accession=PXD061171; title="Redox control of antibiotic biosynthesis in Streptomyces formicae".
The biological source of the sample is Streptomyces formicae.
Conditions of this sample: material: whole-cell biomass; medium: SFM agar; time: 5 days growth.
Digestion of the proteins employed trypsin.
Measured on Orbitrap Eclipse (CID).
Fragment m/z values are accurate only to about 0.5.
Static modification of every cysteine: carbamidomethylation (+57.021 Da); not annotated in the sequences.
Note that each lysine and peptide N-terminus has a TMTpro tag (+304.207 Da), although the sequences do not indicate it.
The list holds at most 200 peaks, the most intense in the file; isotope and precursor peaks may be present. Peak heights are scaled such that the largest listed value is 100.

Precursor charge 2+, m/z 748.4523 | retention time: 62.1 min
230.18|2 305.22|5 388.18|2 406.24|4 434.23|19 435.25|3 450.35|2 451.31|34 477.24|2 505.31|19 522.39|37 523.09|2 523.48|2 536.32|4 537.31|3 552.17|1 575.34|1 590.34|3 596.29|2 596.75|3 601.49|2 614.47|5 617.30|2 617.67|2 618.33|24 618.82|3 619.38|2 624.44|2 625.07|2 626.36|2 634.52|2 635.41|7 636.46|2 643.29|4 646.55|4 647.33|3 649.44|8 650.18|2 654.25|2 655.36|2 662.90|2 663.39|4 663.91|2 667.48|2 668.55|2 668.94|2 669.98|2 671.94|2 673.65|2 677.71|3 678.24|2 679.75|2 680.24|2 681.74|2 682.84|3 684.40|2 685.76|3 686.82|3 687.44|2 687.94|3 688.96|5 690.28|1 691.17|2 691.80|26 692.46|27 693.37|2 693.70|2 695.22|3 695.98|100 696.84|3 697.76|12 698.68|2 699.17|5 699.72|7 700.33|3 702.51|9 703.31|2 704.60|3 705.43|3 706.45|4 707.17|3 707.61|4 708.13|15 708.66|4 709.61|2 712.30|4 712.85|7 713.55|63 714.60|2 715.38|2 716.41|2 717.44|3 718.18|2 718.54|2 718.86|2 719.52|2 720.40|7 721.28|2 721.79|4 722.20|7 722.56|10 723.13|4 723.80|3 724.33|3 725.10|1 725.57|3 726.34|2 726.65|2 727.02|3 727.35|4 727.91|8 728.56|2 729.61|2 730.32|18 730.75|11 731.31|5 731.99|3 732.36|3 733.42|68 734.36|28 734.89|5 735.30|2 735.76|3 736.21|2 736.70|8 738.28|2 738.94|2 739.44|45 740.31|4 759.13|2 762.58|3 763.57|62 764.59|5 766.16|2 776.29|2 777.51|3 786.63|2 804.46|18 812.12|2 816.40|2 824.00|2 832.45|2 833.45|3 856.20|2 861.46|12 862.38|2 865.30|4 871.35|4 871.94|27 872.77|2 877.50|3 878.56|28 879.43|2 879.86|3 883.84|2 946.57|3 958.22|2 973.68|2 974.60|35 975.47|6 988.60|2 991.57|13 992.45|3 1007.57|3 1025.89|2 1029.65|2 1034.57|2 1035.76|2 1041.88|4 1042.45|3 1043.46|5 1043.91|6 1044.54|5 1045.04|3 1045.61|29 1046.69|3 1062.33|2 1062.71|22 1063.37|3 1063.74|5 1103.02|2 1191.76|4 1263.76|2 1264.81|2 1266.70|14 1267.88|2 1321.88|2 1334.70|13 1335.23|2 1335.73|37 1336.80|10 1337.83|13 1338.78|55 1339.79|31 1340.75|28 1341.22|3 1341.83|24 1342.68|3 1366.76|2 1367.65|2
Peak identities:
451.31	y1
522.39	y2
635.41	y3
692.46	y4
763.57	y5
878.56	y6
991.57	y7
1062.71	y8
434.23	b1
505.31	b2
618.33	b3
733.42	b4
804.46	b5
861.46	b6
974.60	b7
1045.61	b8
406.24	a1
477.24	a2
590.34	a3
739.44	p-H2O^2
435.25	b1 isotope
636.46	y3 isotope
693.37	y4 isotope
734.36	b4 isotope
764.59	y5 isotope
862.38	b6 isotope
879.43	y6 isotope
975.47	b7 isotope
992.45	y7 isotope
1046.69	b8 isotope
Candidate: EAIDAGIAK
Confidence in the match: 99%
Modifications: only the fixed ones | Monoisotopic mass: 1494.8903 Da | Mass error: -0.2 ppm | Source protein: tRNA pseudouridine synthase B (truB, A0A291QGZ2) | Location: 104-112 | Organism: Streptomyces formicae | Order not fixed by the main ion series: none